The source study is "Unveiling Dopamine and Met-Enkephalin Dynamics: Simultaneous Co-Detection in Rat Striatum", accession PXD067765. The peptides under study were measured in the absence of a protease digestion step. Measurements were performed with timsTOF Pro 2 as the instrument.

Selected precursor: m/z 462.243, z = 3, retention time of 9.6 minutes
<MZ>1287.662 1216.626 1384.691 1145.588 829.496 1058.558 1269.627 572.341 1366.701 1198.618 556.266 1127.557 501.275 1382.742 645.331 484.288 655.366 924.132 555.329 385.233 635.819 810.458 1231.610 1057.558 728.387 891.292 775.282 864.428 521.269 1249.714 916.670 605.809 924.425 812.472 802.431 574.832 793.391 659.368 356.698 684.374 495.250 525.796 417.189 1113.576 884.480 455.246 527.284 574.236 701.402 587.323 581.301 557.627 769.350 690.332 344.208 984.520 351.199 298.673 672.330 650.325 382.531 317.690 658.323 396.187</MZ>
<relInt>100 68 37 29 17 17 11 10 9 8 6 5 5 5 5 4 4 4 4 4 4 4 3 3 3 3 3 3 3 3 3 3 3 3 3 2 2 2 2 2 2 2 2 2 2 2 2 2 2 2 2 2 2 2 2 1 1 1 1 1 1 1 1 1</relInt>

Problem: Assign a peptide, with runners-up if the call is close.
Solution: PAASGGDKEAVARR (very strong, 99%)

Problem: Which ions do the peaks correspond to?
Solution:
351.20  y6(2+)
382.53  y11(3+)
385.23  y3-NH3
484.29  y4-NH3
501.28  y9(2+)
521.27  y10-NH3(2+)
555.33  y5-NH3
572.34  y5
605.81  b13(2+)
635.82  y13-NH3(2+)
684.37  y6-NH3
701.40  y6
812.47  y7-NH3
829.50  y7
984.52  y9-NH3
1058.56  y10
1127.56  y11-H2O
1145.59  y11
1198.62  y12-H2O
1216.63  y12
1269.63  y13-H2O
1287.66  y13